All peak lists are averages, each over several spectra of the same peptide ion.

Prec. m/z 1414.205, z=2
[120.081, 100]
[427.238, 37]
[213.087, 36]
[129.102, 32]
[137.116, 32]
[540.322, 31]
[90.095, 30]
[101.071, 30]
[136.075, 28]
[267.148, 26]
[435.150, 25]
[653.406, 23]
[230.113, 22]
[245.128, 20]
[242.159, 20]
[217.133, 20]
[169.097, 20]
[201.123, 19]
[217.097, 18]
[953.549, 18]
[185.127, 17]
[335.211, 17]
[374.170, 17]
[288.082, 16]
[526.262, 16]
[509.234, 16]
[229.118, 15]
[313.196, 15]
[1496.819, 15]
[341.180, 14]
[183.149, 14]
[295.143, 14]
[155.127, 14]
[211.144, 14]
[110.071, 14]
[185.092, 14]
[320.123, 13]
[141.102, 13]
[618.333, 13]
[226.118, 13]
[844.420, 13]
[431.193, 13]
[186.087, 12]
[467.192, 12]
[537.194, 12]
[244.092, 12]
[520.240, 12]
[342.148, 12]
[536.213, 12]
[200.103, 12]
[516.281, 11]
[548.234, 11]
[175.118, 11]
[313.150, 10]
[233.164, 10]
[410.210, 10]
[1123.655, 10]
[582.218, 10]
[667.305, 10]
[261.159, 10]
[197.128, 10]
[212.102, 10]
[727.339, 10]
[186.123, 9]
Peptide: FFGDDLPDQPAQPFEGLGSGVIINASK[+8.0142] (90%)
Modifications: a heavy SILAC label on K27; Molecular formula: C122[13C]6H191N29[15N]2O41; Monoisotopic mass: 2826.3956 Da; Intensity explained: 46%
Matched peaks: immonium Q at 101.071 | immonium F at 120.081 | y1-H2O at 137.116 | y1 at 155.127 | y2 at 242.159 | a2 at 267.148 | int GDD at 288.082 | b2 at 295.143 | y3 at 313.196 | int FGD at 320.123 | int PFE at 374.170 | y4-NH3 at 410.210 | y4 at 427.238 | int PFEG at 431.193 | int FGDD at 435.150 | b4 at 467.192 | int PDQPA at 509.234 | y5 at 540.322 | b5 at 582.218 | y13-NH3++ at 618.333 | y6 at 653.406 | y10 at 953.549 | y12 at 1123.655 | y15 at 1496.819

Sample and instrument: Biological source: Escherichia coli. Precursors were fragmented using HCD.